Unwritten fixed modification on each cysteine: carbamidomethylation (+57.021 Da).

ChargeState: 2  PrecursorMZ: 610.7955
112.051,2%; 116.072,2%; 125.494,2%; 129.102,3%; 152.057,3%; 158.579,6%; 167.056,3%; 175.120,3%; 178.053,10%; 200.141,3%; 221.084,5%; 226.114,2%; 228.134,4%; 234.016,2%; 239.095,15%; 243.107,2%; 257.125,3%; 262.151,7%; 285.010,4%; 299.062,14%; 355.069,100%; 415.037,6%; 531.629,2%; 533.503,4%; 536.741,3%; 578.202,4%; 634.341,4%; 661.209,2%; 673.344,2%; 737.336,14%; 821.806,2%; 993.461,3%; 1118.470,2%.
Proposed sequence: INQQAM[+15.9949]AWSR
P(correct): 0.90
PTMs: oxidation on M6 | Formula: C51H81N17O16S | Mass error: -0.3 ppm | Intensity explained: 15% | Cleavages seen: 4 of 9 | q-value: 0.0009 | Taxon: Escherichia coli | Measured neutral mass: 1219.576 Da | Stretches of unproven order: I1-N2, A5-W8
Peak annotations:
y_6: 737.34
y_2: 262.15
b_2: 228.13
y_8: 993.46
y_1: 175.12
a_2: 200.14
y_6-CH4SO: 673.34

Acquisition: The sample was sourced from Escherichia coli. Sample conditions: strain: chi1488 (minicell-producing); material: minicells (cell poles); extract: anti-GFP pull-down of MS2-GFP-bound RNA, on-bead tryptic digest. Proteolysis: trypsin. Mass spectrometer: Q Exactive Plus. The peak lists were processed by MaxQuant, which moves fragments of known charge to their 1+ m/z.